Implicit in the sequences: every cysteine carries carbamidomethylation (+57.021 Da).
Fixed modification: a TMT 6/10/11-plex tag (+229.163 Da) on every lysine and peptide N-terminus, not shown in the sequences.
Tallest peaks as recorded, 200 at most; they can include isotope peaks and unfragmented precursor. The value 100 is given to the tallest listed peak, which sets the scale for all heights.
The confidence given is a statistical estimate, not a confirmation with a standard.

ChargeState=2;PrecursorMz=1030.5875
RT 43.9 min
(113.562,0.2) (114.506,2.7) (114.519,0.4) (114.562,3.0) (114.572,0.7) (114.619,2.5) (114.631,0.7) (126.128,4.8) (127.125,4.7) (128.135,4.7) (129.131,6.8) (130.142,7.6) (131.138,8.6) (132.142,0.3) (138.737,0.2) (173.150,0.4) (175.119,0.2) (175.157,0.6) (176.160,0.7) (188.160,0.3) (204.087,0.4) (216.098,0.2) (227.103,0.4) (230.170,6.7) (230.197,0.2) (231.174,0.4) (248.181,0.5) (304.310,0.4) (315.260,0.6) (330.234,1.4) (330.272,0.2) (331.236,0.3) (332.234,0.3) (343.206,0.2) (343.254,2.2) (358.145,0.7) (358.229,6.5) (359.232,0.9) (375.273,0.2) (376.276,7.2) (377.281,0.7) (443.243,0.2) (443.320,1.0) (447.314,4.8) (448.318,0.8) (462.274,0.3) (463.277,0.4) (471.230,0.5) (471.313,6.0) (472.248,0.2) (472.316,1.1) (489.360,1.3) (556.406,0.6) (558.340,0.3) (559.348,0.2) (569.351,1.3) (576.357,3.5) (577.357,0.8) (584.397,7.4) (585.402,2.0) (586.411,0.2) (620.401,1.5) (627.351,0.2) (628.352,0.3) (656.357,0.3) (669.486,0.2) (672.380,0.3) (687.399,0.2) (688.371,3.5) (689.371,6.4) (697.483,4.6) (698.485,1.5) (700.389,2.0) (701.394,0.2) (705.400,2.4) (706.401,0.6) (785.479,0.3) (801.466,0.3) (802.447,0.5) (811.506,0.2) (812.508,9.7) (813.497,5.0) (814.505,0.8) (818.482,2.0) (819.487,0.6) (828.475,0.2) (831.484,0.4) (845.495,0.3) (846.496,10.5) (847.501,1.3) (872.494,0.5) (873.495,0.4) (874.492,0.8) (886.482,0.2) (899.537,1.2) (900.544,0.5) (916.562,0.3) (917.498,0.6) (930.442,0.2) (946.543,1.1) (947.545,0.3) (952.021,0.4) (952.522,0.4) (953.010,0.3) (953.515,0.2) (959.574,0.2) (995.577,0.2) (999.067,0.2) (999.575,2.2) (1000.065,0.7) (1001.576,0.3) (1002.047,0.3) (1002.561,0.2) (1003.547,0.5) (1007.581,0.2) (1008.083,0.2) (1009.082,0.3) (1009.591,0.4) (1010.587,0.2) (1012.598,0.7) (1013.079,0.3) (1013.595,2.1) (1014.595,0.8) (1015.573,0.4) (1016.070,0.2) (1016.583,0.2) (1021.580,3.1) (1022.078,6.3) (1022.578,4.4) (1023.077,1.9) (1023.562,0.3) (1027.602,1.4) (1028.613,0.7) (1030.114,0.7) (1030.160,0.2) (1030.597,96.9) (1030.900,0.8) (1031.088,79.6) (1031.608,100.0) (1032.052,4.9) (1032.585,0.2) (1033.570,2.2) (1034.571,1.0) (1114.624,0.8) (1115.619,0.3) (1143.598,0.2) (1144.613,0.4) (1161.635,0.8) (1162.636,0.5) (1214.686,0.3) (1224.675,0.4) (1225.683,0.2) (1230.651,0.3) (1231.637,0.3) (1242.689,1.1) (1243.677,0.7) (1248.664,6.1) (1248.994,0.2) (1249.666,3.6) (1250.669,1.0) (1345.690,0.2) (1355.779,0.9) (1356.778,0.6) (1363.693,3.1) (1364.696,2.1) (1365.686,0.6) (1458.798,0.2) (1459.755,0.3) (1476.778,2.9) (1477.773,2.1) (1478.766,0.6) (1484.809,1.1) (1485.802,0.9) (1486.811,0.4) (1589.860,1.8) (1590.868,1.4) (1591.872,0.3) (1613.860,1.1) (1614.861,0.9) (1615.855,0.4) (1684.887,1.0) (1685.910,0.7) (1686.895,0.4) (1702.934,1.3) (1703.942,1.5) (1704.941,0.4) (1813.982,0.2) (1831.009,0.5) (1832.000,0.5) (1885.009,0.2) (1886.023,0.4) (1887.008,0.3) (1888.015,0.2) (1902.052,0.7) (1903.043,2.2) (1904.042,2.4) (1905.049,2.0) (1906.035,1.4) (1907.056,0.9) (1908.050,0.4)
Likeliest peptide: QLLLDSQSQLEEAK
Assignment confidence: 99%
Lower-ranked matches: n/a
PTMs: only the fixed ones | Chemical formula: C84[13C]8H156N20[15N]2O30 | Precursor mass error: +1.8 ppm | Explained intensity: 33% | Bonds covered: 13 of 13 | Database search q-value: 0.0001 | Protein: Ribosome-binding protein 1 (Rrbp1, F1M853) | Residues: 1275-1288
Marked peaks: 126.128: reporter | 127.125: reporter | 128.135: reporter | 129.131: reporter | 130.142: reporter | 131.138: reporter | 132.142: reporter 13C | 216.098: int SQ | 230.170: tag ion | 231.174: tag ion 13C | 330.234: a1 | 331.236: a1 13C | 358.229: b1 | 359.232: b1 13C | 376.276: y1 | 377.281: y1 13C | 443.320: a2 | 447.314: y2 | 448.318: y2 13C | 471.313: b2 | 472.316: b2 13C | 556.406: a3 | 558.340: y3-18 | 559.348: y3-18 13C | 576.357: y3 | 577.357: y3 13C | 584.397: b3 | 585.402: b3 13C | 669.486: a4 | 688.371: y4-17 | 697.483: b4 | 698.485: b4 13C | 705.400: y4 | 706.401: y4 13C | 812.508: b5 | 818.482: y5 | 819.487: y5 13C | 899.537: b6 | 900.544: b6 13C | 946.543: y6 | 947.545: y6 13C | 1015.573: y7-18 | 1016.583: y7-18 13C | 1021.580: precursor-18^2 | 1022.078: precursor-17^2 | 1022.578: precursor-17^2 13C | 1023.077: precursor-17^2 13C2 | 1027.602: b7 | 1028.613: b7 13C | 1033.570: y7 | 1034.571: y7 13C | 1114.624: b8 | 1115.619: b8 13C | 1144.613: y8-17 | 1161.635: y8 | 1162.636: y8 13C | 1224.675: b9-18 | 1225.683: b9-18 13C | 1230.651: y9-18 | 1231.637: y9-17 | 1242.689: b9 | 1248.664: y9 | 1249.666: y9 13C | 1250.669: y9 13C2 | 1345.690: y10-18 | 1355.779: b10 | 1356.778: b10 13C | 1363.693: y10 | 1364.696: y10 13C | 1459.755: y11-17 | 1476.778: y11 | 1477.773: y11 13C | 1478.766: y11 13C2 | 1484.809: b11 | 1485.802: b11 13C | 1486.811: b11 13C2 | 1589.860: y12 | 1590.868: y12 13C | 1591.872: y12 13C2 | 1613.860: b12 | 1614.861: b12 13C | 1615.855: b12 13C2 | 1684.887: b13 | 1702.934: y13 | 1703.942: y13 13C | 1704.941: y13 13C2

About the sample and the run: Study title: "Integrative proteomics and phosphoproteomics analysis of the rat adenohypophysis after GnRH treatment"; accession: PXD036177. Organism: Rattus norvegicus. The enzyme used for digestion was trypsin. Instrument and fragmentation method: Q Exactive HF, HCD.